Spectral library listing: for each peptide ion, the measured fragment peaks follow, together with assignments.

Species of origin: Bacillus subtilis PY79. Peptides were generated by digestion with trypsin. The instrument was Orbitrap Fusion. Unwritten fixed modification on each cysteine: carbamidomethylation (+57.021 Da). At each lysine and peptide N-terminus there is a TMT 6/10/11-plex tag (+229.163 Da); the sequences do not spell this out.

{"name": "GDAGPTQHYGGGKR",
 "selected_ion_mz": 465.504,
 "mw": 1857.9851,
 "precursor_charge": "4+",
 "mass": [101.0711,107.9670,110.0714,136.0759,150.0918,150.0994,150.1152,171.1131,175.1192,176.1598,178.2314,181.0973,188.1601,221.1036,230.1705,248.1812,249.0985,258.6713,259.2730,273.1354,275.6632,287.1925,301.1304,301.2447,315.2641,329.2391,344.0163,355.0711,359.2114,360.0298,362.8612,364.2004,376.2768,380.8718,402.2197,416.2386,416.2698,425.2421,432.0899,433.2983,439.2215,439.4213,439.6197,444.2687,445.2626,461.2560,473.2221,473.2573,484.7684,493.7737,504.3355,512.2676,516.3351,517.3213,529.2779,530.2789,546.3132,547.2845,547.3420,548.7984,557.3081,558.9682,618.8848,619.3637,627.3351,643.4136,653.3780,659.4617,665.3660,684.3502,686.4167,700.3864,703.4436,708.3806,709.3682,721.0466,723.0458,728.3804,745.4044,773.4530,806.4734,828.4388,838.4310,845.4401,847.4556,849.4802,856.4390,866.5085,956.4671,973.4968,1003.5619,1023.0559,1075.5475,1113.5968,1114.6010,1131.6257,1171.6199,1197.6384,1214.6482,1232.6733],
 "RelativeIntensity": [43,20,284,69,24,19,76,29,80,33,78,27,18,38,191,197,65,46,793,51,19,21,44,24,22,25,35,33,17,42,94,28,110,36,353,18,18,22,23,161,33,32,17,21,65,23,18,279,24,40,79,21,30,27,39,999,24,19,17,29,32,22,18,41,18,36,28,32,40,20,96,48,275,47,103,64,103,116,35,41,23,20,35,91,21,106,67,652,51,42,939,47,55,45,299,225,54,73,51,302],
 "label": ["immonium Q","","immonium H","immonium Y","","","","","y1","","","","","","whole tag","","","","","int HY-CO","","b1","int HY","","","","","","","","","","","","b2","","","y6-NH3^2","","","","","","","a3","","","b3","","y7-NH3^2","","b4-H2O","","","","b4","","","","","","","","","b5","","","","y10^2","","y5-NH3","a6","y5","","","","","b6","","","","a7","b7-H2O","","","y6-NH3","b7","y6","","","y7","","","","y8-NH3","y8","","","","y9"]}
How sure: almost certain, 99%

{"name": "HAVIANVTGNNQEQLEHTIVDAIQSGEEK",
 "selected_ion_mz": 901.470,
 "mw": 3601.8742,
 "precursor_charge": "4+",
 "mass": [101.0713,102.0553,110.0717,120.0812,136.0760,145.0612,159.0923,173.0562,175.1194,176.1602,178.2351,186.0878,187.0718,199.0719,226.0827,230.1709,239.1146,244.0937,248.1817,259.0933,259.2664,269.1718,302.0992,313.2455,319.6466,339.2350,352.6523,359.1207,367.2302,370.1717,376.2770,402.2473,403.7097,410.2714,431.1893,438.2677,447.3145,449.1681,487.3092,491.2501,505.3201,509.3409,527.2698,537.3364,549.2567,574.2931,597.3375,616.3525,622.4277,626.3372,634.3633,650.4212,661.3286,675.3354,691.3845,721.3245,721.4577,738.3450,739.3340,760.4099,778.4166,788.4171,790.3712,807.5074,826.4537,835.5007,852.4180,888.4631,889.4516,903.4569,906.4739,934.5687,954.5101,966.4747,1007.5261,1017.6036,1018.4835,1025.5514,1035.6212,1049.0349,1090.5900,1094.0640,1106.0544,1131.5695,1151.0922,1154.5913,1205.6176,1207.6638,1210.5309,1241.6262,1257.6420,1258.1444,1304.6968,1308.6339,1354.7091,1746.9183,1909.9773,2086.0583,2169.0916,2187.0879],
 "RelativeIntensity": [32,34,61,48,28,32,45,83,60,58,78,30,38,30,31,366,41,46,38,25,999,71,87,28,32,29,32,45,156,31,341,95,29,25,31,293,28,57,49,43,301,130,27,635,31,66,44,39,105,31,98,536,91,39,355,92,488,25,113,59,620,56,62,25,46,779,132,139,129,143,218,270,47,40,39,26,64,64,29,34,34,31,54,59,33,38,45,45,26,130,30,84,31,26,46,42,133,68,76,53],
 "label": ["immonium Q","immonium E","immonium H","","","int SG","","","","","","int AN","int DA","","","whole tag","int HT","","","int EE","","b3^2","","","","a1","","","b1","","y1","","","a2","","b2","","","y2-H2O","","y2","a3","","b3","","","","y3-H2O","a4","","y3","b4","","","y4","","b5","","","y5-H2O","y5","","","a6","","b6","","y6-H2O","y6-NH3","","y6","b7","","","","b8-H2O","","","b8","","y8","","","","","","y9","","","","","","y10","","","","","","b18-NH3",""]}
How sure: highly likely, 90%

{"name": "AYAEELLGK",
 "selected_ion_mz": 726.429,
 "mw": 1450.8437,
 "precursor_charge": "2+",
 "mass": [110.0715,136.0763,176.1601,178.2355,188.1601,230.1708,235.1084,248.1814,259.2739,273.2132,276.1693,301.2083,330.1303,364.1517,376.2768,388.2570,401.1673,433.2984,436.2770,464.2719,507.3141,535.3094,546.3829,549.3365,636.3573,659.4673,662.3677,664.3522,765.4000,770.4960,788.5107,793.3951,878.4835,906.4792,917.5522,988.5887,1019.5630,1076.5859,1094.5994,1151.6509,1222.6898,1276.7024,1293.7220],
 "RelativeIntensity": [10,22,36,21,38,339,13,33,999,84,15,144,16,14,76,11,14,148,52,118,25,96,105,17,43,72,10,138,68,12,46,292,40,164,42,56,72,18,13,56,38,16,192],
 "label": ["","immonium Y","","","","whole tag","int YA","","","a1","","b1","int AEE","int YAE","y1","","","y2","a2","b2","a3","b3","y3","","a4","y4","","b4","a5","y5-H2O","y5","b5","a6","b6","y6","y7","b7","b8","","y8","","",""]}
How sure: almost certain, 99%

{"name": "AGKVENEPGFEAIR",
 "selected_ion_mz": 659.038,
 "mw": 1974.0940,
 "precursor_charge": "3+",
 "mass": [120.0811,158.0928,175.1194,176.1601,178.2307,188.1602,230.1710,259.2677,271.1774,273.2134,301.2085,301.2450,302.1510,315.2645,329.2398,331.2189,359.2142,359.2418,376.2772,377.2249,402.2565,431.1944,474.2416,476.3092,479.3000,487.8134,489.3618,502.2319,531.2636,543.3283,557.3629,558.3611,572.8475,587.8475,609.3690,650.3887,650.8781,656.4257,674.4431,686.4154,687.4945,692.3757,701.3697,715.4895,772.4032,785.4688,786.5628,789.4291,801.4401,814.5585,829.4301,844.5493,899.5201,909.4949,915.6060,918.4713,929.5964,942.5176,943.6015,958.5767,959.5759,1000.5576,1011.5372,1028.5558,1029.6493,1032.5153,1057.6427,1086.6517,1088.6162,1141.6417,1142.6315,1154.6641,1156.6752,1158.6661,1158.6925,1159.6550,1161.5577,1172.6841,1186.6877,1244.7222,1245.7252,1260.6273,1283.7477,1322.7377,1340.7637,1459.8358,1487.8324,1516.7753,1587.8171,1588.8774,1616.8756,1641.8290,1658.8551,1660.8495,1674.9073,1687.9125,1745.9457,1799.9720,1816.9789,1957.0864],
 "RelativeIntensity": [40,15,94,36,15,30,226,999,15,18,26,14,14,16,30,24,44,56,67,35,18,24,218,28,29,16,32,25,18,45,18,27,20,54,19,16,23,19,37,16,30,27,15,42,20,18,42,240,21,29,41,216,19,76,35,23,36,24,75,21,55,34,14,57,26,59,153,40,26,15,36,17,39,18,125,270,52,55,201,24,24,42,50,19,166,89,77,26,18,27,121,35,79,77,51,44,52,111,525,55],
 "label": ["immonium F","y1-NH3","y1","","","","whole tag","","y2-NH3","a1","b1","","int PGF","","","","","y3","","","","int EPGF","","","","","","int PGFEA","","","","","","","","","","","","","a3","y6","","b3","y7-NH3","","a4","y7","","b4","","","","","a5","y8","","","b5","","","","","","a6","y9","b6","","","","","","","","a7","","y10","","b7","","","y11","b8","","b9","a10","b10","","","a11","b11","","","","y13","b12","","","",""]}
How sure: almost certain, 99%